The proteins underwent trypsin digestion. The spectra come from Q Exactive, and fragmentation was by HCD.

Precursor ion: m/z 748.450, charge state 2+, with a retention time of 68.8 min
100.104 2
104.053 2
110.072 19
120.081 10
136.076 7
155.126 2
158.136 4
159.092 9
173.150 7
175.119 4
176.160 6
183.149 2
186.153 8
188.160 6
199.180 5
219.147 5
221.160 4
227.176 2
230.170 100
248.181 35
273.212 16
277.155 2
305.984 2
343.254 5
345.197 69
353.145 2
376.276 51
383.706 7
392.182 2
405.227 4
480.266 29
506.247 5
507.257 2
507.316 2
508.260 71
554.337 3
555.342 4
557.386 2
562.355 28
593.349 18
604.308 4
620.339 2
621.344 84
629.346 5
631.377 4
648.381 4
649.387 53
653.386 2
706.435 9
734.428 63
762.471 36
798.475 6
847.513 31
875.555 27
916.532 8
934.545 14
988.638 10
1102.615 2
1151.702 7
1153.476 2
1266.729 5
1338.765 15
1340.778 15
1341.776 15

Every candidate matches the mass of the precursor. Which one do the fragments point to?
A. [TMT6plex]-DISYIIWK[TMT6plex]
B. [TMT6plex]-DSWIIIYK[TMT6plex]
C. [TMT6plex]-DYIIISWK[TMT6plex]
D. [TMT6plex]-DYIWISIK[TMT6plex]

The answer is [TMT6plex]-DYIIISWK[TMT6plex], option C. The counts of b and y ions that match are 5 for A, 3 for B, 13 for C and 7 for D.

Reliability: 0.99
Labelled peaks: imm(Y) at 136.08, imm(W) at 159.09, internal II-28 at 199.18, internal II at 227.18, cleaved tag at 230.17, internal YI at 277.16, b1 at 345.20, y1 at 376.28, a2 at 480.27, b2 at 508.26, y2 at 562.36, a3 at 593.35, b3 at 621.34, y3-18 at 631.38, y3 at 649.39, a4 at 706.44, b4 at 734.43, y4 at 762.47, b5 at 847.51, y5 at 875.56, b6-18 at 916.53, b6 at 934.55, y6 at 988.64, b7-18 at 1102.62, y7 at 1151.70